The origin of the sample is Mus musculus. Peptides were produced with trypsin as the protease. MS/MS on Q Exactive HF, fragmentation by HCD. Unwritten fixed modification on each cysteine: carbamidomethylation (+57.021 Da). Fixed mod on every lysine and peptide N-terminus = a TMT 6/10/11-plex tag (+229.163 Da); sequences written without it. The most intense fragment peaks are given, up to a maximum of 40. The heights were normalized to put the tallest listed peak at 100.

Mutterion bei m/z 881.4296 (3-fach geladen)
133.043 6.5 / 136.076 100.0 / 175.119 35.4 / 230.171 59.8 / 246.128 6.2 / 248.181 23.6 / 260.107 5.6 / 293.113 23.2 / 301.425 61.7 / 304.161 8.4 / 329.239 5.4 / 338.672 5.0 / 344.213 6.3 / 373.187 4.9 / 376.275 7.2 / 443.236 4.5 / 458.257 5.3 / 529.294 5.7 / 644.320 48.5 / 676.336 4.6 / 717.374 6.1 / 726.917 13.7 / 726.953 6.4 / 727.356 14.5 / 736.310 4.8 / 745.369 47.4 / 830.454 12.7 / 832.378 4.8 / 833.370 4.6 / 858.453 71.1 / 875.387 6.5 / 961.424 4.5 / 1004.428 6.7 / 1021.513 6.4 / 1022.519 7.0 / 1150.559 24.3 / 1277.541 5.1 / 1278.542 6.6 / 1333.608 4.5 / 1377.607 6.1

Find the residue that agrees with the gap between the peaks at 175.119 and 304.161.
They sit 129.042 apart, and that matches glutamate (E) (residue mass 129.043).

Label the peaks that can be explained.
y1 +R 175.119 | y2 +E 304.161 | y5 +SER 676.336 | y5²⁺ 338.672 | b1 +N 344.213 | b2 +N 458.257 | b3 +A 529.294 | b4 +D 644.320 | b5 +T 745.369 | b6 +L 858.453 | b7 +Y 1021.513 | b8 +E 1150.559 | y3-NH3 443.236 | y7-NH3 875.387 | y8-NH3 1004.428 | y10-NH3 1277.541 | b5-H2O 727.356 | a5 717.374 | a6 830.454 | internal VC 260.107 | internal YE 293.113 | Imm-C(cam) 133.043 | Imm-Y 136.076 | whole tag 230.171 | b7 iso1 1022.519 | y10-NH3 iso1 1278.542

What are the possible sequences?
NNADTLYEVVCLESESERER
Probability: 0.99
Not ruled out: -

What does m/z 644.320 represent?
The m/z 644.320 peak is b4, meaning the first 4 residues (NNAD), charge 1+.

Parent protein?
Rab GTPase-activating protein 1 (Rabgap1, A2AWA9), residues 461 to 480.

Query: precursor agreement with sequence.
The theoretical value, m/z 881.4237, yields a relative error of +6.7 ppm.

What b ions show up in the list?
b1, b2, b3, b4, b5, b6, b7 and b8.